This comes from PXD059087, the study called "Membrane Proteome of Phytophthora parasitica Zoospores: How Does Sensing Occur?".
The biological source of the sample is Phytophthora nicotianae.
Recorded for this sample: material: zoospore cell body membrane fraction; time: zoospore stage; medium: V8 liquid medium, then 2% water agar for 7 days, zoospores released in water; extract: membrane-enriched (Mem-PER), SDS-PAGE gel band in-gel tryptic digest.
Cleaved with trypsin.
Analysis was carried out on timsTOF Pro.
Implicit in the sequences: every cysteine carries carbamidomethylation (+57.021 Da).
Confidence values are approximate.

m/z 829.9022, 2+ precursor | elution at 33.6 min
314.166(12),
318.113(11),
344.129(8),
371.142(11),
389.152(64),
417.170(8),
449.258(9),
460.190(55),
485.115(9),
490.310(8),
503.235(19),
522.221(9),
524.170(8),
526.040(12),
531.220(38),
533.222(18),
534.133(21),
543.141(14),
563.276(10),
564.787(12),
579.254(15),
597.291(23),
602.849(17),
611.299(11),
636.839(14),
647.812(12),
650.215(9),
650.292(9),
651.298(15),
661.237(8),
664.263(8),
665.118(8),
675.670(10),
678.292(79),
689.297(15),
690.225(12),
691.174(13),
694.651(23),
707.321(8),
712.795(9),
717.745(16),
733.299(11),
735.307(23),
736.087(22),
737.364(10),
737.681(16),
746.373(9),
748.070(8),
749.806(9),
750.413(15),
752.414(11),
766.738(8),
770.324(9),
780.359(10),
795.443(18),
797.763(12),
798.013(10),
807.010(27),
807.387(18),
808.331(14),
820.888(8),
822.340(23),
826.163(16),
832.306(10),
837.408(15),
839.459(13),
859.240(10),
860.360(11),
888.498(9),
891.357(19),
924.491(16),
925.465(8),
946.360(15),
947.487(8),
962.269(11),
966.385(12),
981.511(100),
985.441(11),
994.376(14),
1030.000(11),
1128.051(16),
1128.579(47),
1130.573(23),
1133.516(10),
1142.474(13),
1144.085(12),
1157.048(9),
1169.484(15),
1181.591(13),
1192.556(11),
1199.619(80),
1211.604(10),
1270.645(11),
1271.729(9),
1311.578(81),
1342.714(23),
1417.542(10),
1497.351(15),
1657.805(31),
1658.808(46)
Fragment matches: 318.113 is b3, 371.142 is b4-H2O, 389.152 is b4, 460.190 is b5, 490.310 is y4, 531.220 is b6, 564.787 is y10^2, 678.292 is b7, 707.321 is a8, 735.307 is b8, 750.413 is y6, 820.888 is precursor-H2O^2, 822.340 is b9, 891.357 is b10-H2O, 924.491 is y8, 981.511 is y9, 1128.579 is y10, 1169.484 is b12, 1181.591 is y11-H2O, 1199.619 is y11, 1270.645 is y12
Matches:
1. ADMAAAFGSSPYMIVK (99%)
Monoisotopic mass: 1657.7844 Da; Error: +3.3 ppm; Backbone bonds with an ion: 9 of 15; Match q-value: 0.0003; Stretches of unproven order: A1-M3, P11-Y12, M13-K16